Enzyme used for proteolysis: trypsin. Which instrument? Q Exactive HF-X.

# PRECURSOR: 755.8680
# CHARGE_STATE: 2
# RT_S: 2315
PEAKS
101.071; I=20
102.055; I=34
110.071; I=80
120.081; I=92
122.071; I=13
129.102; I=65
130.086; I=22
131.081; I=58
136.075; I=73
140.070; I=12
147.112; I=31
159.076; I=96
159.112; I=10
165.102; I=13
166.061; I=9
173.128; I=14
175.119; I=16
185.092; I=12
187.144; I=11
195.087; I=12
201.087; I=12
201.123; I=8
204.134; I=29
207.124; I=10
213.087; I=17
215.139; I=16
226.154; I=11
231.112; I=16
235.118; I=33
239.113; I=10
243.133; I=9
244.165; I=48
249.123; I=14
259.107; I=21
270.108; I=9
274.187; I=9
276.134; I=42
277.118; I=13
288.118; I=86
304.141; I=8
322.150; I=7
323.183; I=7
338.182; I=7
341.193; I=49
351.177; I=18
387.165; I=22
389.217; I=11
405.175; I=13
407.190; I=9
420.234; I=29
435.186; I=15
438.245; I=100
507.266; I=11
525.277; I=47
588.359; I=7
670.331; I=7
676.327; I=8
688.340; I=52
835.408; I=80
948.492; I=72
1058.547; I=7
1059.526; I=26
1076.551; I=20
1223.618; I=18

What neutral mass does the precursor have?
Subtract 1.00728 from the m/z and multiply the result by 2: 1509.721 Da.

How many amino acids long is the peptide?
The peptide is 13 residues long.

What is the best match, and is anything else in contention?
SAEFQLFYSPHGK, secure, 99%

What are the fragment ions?
438.245 (y4) | 159.076 (b2) | 120.081 (imm(F)) | 288.118 (b3) | 110.071 (imm(H)) | 835.408 (y7) | 136.075 (imm(Y)) | 948.492 (y8) | 129.102 (y1-18) | 131.081 (a2) | 688.340 (y6) | 341.193 (y3) | 525.277 (y5) | 276.134 (int FQ) | 102.055 (imm(E)) | 235.118 (int PH) | 147.112 (y1) | 420.234 (y4-18) | 204.134 (y2) | 1059.526 (y9-17) | 130.086 (y1-17) | 387.165 (int EFQ-18) | 259.107 (int EF-18) | 101.071 (imm(Q)) | 1076.551 (y9) | 1223.618 (y10) | 435.186 (b4) | 249.123 (int EF-28) | 277.118 (int EF) | 405.175 (int EFQ) | 185.092 (int SP) | 195.087 (int HG) | 201.087 (int AE) | 389.217 (int FQL) | 507.266 (y5-18) | 207.124 (int PH-28) | 407.190 (a4) | 270.108 (b3-18) | 304.141 (int SPH-18) | 676.327 (b6) | 323.183 (y3-18) | 1058.547 (y9-18) | 670.331 (y6-18) | 322.150 (int SPH)